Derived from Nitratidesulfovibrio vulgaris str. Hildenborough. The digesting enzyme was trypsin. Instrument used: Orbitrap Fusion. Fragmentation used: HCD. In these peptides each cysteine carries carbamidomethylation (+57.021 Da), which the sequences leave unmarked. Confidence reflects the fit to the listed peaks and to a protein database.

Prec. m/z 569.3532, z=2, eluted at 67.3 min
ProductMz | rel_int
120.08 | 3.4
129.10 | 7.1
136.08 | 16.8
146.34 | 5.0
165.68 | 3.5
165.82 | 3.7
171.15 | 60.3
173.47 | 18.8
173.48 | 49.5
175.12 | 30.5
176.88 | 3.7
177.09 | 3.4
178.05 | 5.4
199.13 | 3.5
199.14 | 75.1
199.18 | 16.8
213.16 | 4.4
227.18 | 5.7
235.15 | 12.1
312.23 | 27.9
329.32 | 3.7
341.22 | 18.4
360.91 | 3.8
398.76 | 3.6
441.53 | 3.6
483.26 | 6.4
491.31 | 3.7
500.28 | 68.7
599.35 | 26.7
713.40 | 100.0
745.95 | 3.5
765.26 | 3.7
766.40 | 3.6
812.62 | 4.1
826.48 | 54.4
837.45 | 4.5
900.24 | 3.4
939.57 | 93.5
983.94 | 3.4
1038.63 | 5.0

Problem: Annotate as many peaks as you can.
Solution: 175.12 [y1], 500.28 [y4], 599.35 [y5], 713.40 [y6], 826.48 [y7], 939.57 [y8], 1038.63 [y9], 199.14 [b2], 312.23 [b3], 483.26 [y4-NH3], 171.15 [a2], 199.18 [internal-LL-CO], 213.16 [internal-VL], 227.18 [internal-LL], 341.22 [internal-LLN]

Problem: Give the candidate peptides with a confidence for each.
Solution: VVLLNVPIDR (secure, 99%)

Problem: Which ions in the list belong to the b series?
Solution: b2 and b3.

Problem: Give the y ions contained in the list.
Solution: y1, y4, y5, y6, y7, y8 and y9.

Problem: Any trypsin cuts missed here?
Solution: There are none.

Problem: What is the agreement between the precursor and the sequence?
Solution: Calculated m/z 569.3531 implies an error of +0.1 ppm.